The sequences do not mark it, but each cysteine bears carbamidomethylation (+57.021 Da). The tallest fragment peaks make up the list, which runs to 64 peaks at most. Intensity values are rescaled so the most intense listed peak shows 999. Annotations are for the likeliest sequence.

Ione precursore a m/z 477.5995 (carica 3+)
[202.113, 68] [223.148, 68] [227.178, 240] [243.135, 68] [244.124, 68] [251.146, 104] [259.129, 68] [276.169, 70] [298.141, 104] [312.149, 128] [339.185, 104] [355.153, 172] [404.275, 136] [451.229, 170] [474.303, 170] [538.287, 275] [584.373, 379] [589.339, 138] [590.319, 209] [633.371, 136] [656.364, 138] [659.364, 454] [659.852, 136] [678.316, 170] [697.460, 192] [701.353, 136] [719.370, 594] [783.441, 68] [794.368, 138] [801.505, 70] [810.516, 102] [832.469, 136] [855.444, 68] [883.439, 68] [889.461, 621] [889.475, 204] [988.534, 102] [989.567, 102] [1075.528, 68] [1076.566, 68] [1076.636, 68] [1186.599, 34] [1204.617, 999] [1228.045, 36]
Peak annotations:
y2 +TR: 276.169
y5 +ADK: 590.319
y6 +E: 719.370
y8 +GI: 889.475
y9 +V: 988.534
y10(2+) +S: 538.287
y11 +E: 1204.617
y12(2+) +L: 659.364
b2 +IL: 227.178
y4-H2O(2+): 251.146
y6-H2O: 701.353
y11-H2O: 1186.599
LE internal: 243.135
Rank 1: ILESVGIEADKTR
Estimated probability: 99%
Molecular formula: C61H107N17O22
Error: -0.7 ppm
Explained intensity: 46%
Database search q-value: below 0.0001

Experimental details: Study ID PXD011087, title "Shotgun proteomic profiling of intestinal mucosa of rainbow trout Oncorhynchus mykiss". The sample was sourced from Oncorhynchus mykiss. For digestion, trypsin was used. The spectra were recorded on TripleTOF 5600.